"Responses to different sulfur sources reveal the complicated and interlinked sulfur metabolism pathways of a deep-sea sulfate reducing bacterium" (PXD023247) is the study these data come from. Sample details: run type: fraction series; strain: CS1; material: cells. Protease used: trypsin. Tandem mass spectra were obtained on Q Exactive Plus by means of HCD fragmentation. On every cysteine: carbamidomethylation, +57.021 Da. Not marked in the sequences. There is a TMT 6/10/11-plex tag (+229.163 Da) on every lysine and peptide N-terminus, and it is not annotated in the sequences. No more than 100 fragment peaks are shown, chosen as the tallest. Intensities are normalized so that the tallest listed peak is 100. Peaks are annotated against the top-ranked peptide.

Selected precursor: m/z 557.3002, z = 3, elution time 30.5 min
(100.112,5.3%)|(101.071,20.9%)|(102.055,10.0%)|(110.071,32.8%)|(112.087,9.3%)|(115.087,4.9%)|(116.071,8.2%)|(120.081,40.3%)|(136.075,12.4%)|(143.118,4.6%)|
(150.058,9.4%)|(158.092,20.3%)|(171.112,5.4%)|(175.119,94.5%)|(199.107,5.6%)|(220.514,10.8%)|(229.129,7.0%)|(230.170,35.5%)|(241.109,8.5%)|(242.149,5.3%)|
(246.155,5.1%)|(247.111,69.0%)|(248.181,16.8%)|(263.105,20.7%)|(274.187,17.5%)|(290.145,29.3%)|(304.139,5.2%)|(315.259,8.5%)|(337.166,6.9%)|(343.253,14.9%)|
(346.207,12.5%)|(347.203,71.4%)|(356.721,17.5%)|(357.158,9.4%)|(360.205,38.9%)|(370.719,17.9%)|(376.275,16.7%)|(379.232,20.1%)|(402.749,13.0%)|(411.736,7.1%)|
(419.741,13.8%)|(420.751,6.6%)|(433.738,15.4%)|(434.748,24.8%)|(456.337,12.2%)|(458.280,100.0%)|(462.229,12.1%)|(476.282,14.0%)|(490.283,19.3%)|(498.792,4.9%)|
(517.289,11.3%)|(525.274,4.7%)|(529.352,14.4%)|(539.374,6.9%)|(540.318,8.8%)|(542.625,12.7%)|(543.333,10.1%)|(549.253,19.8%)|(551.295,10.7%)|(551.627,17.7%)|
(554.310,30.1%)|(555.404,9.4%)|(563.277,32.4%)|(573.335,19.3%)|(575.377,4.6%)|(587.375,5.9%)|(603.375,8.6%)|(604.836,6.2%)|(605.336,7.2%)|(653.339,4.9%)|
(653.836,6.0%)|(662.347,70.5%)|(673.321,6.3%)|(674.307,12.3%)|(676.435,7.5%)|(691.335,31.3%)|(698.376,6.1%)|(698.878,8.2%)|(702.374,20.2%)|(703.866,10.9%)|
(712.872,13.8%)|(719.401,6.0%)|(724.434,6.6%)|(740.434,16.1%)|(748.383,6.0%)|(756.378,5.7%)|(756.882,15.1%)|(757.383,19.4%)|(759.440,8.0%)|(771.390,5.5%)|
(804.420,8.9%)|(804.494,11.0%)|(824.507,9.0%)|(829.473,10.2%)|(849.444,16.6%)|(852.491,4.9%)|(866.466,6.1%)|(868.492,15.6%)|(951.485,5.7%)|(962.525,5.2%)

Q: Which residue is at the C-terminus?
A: R (arginine).

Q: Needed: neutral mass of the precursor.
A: Mass (neutral) 1668.879 Da, computed as (m/z − 1.00728) × 3.

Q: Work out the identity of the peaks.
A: 175.119 [y1], 246.155 [y2], 347.203 [y3], 462.229 [y4], 563.277 [y5], 691.335 [y6], 804.420 [y7], 951.485 [y8], 719.401 [b4], 360.205 [b4++], 866.466 [b5], 433.738 [b5++], 490.283 [b6++], 554.310 [b7++], 604.836 [b8++], 662.347 [b9++], 712.872 [b10++], 748.383 [b11++], 158.092 [y1-NH3], 229.129 [y2-NH3], 673.321 [y6-H2O], 674.307 [y6-NH3], 337.166 [y6-H2O++], 573.335 [b3-NH3], 702.374 [b4-NH3], 849.444 [b5-NH3], 962.525 [b6-NH3], 653.339 [b9-H2O++], 653.836 [b9-NH3++], 703.866 [b10-H2O++], 551.295 [prec-H2O+++], 551.627 [prec-NH3+++], 242.149 [int LQ], 101.071 [Imm-Q], 102.055 [Imm-E], 112.087 [Imm-R-NH3], 120.081 [Imm-F], 230.170 [intact tag], 605.336 [b8++ M+1]

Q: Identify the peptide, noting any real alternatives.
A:
#1 RFGEFLQTDTAR: confident

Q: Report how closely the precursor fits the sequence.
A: The calculated m/z equals 557.3002; accordingly, the error equals +0.1 ppm.